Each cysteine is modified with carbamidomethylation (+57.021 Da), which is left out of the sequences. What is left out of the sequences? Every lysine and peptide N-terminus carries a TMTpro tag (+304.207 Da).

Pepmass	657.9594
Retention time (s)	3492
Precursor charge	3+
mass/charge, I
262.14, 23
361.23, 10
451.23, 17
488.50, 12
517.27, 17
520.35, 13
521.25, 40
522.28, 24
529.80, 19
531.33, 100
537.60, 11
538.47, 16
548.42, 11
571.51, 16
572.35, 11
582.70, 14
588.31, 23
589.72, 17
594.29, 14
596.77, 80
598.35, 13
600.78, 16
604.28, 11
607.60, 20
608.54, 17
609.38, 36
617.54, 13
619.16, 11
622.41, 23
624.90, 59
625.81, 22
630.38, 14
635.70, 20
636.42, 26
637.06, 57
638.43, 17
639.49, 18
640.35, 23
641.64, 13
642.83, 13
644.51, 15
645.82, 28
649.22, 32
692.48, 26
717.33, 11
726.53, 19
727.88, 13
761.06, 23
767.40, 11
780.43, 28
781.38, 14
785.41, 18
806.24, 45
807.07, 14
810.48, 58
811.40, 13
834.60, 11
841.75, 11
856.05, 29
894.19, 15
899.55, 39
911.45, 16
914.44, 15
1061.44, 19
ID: ETSYEM(+15.99)MMQCVSR
Confidence in the match: 99%
Chemical formula: C73[13C]7H131N19[15N]2O28S4; Calculated monoisotopic mass: 1970.8531 Da; Mass error: +1.7 ppm; Explained intensity: 43%; Bond coverage: 10 of 12; Species: Homo sapiens; Neutral mass: 1970.856 Da; Order not shown by the fragments: E1-S3
Ion assignments: y2 262.14 | y3 361.23 | b2-H2O 517.27 | y4 521.25 | y8(2+) 529.80 | b6(2+) 531.33 | y9(2+) or a3 594.29 | b7(2+) 596.77 | b3-H2O 604.28 | b3 622.41 | y5 649.22 | b9(2+) 726.53 | b4-H2O 767.40 | y6 780.43 | y6 isotope 781.38 | b4 785.41 | b10(2+) 806.24 | b11(2+) 856.05 | b12(2+) 899.55 | y7 911.45 | b5 914.44 | b6 1061.44

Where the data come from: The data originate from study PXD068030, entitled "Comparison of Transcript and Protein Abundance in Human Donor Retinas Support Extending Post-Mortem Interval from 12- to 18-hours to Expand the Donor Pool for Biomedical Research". Derived from Homo sapiens. Sample details: material: retina (macular punch inferior to fovea); mixed in multiplex: post-mortem interval 12 h and 18 h, 7 donors; fraction: high pH fraction 21% acetonitrile. The protease here was trypsin. MS/MS on Orbitrap Eclipse, fragmentation by CID. Fragment masses are of low resolution, good to about 0.5 m/z.